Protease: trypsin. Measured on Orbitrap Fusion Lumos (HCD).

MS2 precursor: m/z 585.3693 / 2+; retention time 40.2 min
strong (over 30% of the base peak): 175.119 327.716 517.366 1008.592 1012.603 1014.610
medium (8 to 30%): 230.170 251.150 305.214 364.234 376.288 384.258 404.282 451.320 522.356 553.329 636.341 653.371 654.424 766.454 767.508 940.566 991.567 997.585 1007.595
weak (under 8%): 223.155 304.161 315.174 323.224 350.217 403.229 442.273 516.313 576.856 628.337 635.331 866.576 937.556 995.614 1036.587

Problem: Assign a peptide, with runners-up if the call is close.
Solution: [TMTpro]-VIHLVER
Match confidence: 0.99
Next best: none in contention

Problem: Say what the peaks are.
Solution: 175.12 is y1, 517.37 is b2, 654.42 is b3, 404.28 is b1, 766.45 is y6, 384.26 is b4++, 653.37 is y5, 305.21 is whole tag, 767.51 is b4, 636.34 is y5-NH3, 364.23 is internal IHL, 376.29 is a1, 866.58 is b5, 403.23 is y3, 516.31 is y4, 350.22 is internal HLV, 995.61 is b6, 304.16 is y2, 576.86 is prec-NH3++

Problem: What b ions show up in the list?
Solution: b1, b2, b3, b4, b5 and b6.

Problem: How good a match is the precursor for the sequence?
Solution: The theoretical value, m/z 585.3699, yields a relative error of -1.1 ppm.

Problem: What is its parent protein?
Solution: Large proline-rich protein BAG6 (BAG6, P46379), residues 81 to 87.